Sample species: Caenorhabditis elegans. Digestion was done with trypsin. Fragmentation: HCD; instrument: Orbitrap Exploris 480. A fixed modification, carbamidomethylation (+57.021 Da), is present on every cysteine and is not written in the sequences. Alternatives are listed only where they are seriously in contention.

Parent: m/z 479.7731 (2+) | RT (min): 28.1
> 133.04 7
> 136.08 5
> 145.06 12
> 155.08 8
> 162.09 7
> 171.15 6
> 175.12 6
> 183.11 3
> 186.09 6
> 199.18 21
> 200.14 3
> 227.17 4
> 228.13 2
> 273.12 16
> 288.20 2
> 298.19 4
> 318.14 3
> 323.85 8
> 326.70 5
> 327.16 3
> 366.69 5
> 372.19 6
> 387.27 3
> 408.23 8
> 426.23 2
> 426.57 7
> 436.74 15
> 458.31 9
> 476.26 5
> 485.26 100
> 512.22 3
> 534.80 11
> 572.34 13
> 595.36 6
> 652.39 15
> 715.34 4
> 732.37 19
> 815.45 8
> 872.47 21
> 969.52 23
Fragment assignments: imm. C(cam) at 133.04; a2 at 199.18; b2 at 227.17; y6^2+ at 366.69; y5 at 572.34; y6-17 at 715.34; y6 at 732.37
Proposed peptide: LICPTNLK
Confidence: strong, 90%
Alternative assignments: none
Modified residues: only the fixed ones
Calculated mass: 957.5317 Da
Explained intensity: 18%
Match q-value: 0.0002
Protein: Dynein axonemal light chain 1 (ccep-97, O16366)
Location: 206-213
Precursor neutral mass: 957.532 Da
Stretches of unproven order: P4-K8